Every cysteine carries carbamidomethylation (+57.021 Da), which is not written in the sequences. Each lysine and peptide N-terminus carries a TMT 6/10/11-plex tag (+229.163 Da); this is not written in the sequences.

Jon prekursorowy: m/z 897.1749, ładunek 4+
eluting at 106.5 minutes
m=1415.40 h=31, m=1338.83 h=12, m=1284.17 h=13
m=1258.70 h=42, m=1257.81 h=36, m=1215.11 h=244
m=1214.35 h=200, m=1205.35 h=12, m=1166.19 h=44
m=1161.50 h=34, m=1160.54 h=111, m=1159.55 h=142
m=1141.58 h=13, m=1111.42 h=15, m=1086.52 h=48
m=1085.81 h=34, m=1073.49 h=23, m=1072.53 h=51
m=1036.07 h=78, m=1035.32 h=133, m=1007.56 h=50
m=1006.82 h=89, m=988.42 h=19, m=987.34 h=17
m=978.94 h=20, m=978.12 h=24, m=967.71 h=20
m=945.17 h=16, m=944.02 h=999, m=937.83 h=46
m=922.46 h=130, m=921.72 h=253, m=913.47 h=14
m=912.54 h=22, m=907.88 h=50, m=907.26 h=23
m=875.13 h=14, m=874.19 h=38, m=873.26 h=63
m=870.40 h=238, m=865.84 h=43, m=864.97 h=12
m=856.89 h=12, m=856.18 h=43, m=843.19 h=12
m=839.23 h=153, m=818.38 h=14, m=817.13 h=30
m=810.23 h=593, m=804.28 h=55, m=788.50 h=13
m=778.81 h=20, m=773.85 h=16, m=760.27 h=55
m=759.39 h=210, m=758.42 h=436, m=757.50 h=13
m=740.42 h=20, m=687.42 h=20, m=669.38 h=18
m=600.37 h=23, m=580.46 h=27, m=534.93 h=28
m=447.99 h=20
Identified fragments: 600.37 is b4 | 758.42 is b6 | 759.39 is b6 13C | 839.23 is y23^3 | 921.72 is y16^2 or b17^2 | 978.12 is y17^2 | 1006.82 is y18^2 | 1035.32 is y19^2 | 1085.81 is y20^2 | 1159.55 is b10 | 1160.54 is b10 13C | 1214.35 is y22^2 | 1257.81 is y23^2
Proposed peptides:
1) APSDSAPGCSPCTGGLPANIQLDIDGDRETER: fairly high
Mods: only the fixed ones; Formula: C143[13C]4H238N43[15N]O56S2; Monoisotopic mass: 3584.6674 Da; Mass error: +0.9 ppm; Intensity explained: 34%; Bond coverage: 8 of 31; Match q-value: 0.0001; Order not fixed by the main ion series: A1-D4, S5-A6, P7-C9, P11-C12, L16-R32

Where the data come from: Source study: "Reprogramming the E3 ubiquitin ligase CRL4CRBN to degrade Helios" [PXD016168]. Sample source (organism): Homo sapiens. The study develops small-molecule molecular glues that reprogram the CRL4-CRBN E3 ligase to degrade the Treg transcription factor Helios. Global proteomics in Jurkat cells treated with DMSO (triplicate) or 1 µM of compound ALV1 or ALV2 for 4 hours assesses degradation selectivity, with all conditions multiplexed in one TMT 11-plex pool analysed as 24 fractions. Conditions of this sample: run type: fraction series; strain: Jurkat; material: cells; health: T-cell acute lymphoblastic leukemia cell line; time: 4 hours; tmt channels: vehicle (DMSO) x3, ALV1 1 µM, ALV2 1 µM; fraction: 3. Proteolysis was carried out with trypsin. Tandem mass spectra were obtained on Orbitrap Fusion Lumos by means of CID fragmentation. MS2 resolution: low (0.5 m/z tolerance).